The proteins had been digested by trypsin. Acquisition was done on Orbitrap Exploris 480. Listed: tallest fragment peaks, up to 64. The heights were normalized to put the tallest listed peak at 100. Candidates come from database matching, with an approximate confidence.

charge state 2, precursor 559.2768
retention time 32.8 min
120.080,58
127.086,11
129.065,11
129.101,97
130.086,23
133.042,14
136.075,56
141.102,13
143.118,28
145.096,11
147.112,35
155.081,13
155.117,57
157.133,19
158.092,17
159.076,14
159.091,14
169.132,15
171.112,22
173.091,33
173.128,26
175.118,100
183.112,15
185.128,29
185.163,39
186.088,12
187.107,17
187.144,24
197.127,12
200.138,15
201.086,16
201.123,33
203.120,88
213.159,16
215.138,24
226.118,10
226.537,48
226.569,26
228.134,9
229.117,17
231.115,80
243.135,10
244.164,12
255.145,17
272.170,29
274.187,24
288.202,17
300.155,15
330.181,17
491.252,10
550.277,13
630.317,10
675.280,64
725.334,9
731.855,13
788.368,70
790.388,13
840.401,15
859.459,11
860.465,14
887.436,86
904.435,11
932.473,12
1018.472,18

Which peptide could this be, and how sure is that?
1. VMVIC[Carbamidomethyl]ENPR | firm

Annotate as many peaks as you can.
133.042	imm C(cam)
158.092	y1-NH3
175.118	y1
203.120	a2
231.115	b2
255.145	y2-NH3
272.170	y2
330.181	b3
550.277	parent-H2O^2+
675.280	y5
788.368	y6
887.436	y7
1018.472	y8

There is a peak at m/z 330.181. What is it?
Assignment for m/z 330.181: b3, i.e. the first 3 residues (VMV), charge 1+.